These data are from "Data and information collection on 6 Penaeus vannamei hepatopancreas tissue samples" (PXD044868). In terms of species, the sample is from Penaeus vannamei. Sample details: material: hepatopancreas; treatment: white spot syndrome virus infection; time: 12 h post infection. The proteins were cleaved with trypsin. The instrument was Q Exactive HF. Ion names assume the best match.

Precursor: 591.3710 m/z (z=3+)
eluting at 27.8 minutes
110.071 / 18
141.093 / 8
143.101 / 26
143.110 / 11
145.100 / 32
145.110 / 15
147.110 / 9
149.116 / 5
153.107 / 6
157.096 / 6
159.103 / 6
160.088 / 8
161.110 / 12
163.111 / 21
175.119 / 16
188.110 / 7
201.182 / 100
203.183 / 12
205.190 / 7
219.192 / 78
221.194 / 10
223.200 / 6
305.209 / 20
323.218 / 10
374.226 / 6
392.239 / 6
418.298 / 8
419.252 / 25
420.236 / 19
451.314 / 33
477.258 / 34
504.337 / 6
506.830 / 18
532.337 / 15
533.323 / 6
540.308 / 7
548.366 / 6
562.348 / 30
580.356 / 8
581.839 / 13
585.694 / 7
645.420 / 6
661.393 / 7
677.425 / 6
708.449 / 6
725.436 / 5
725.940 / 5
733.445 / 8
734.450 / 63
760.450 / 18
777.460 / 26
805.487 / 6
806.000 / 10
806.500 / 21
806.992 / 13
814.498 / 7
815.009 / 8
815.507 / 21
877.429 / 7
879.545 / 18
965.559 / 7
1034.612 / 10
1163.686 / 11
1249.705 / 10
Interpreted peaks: 451.314 y1 +K(itraq8), 580.356 y2 +E, 506.830 y3(2+) +K(itraq8), 677.425 y6(2+) +LLD, 419.252 b1 +(itraq8)-N, 532.337 b2 +L, 645.420 b3 +L, 760.450 b4 +D, 661.393 b6(2+) +K(itraq8)E, 562.348 y2-H2O, 504.337 a2, 585.694 parent-NH3(3+), 305.209 tag ion
Interpretation: (itraq8)-NLLDK(itraq8)EK(itraq8)
Confidence in the match: near certain, 99%
Molecular formula: C58[13C]21H138N19[15N]3O22
Calculated mass: 1771.0972 Da
Precursor error: -3.4 ppm
Intensity explained: 20%
Backbone bonds with an ion: 6 of 6
Protein: ATP-binding cassette sub-family F member 3 (C7M84_011702, A0A423T0K4)
Location: 260-266
Precursor neutral mass: 1771.091 Da
Order not fixed by the main ion series: none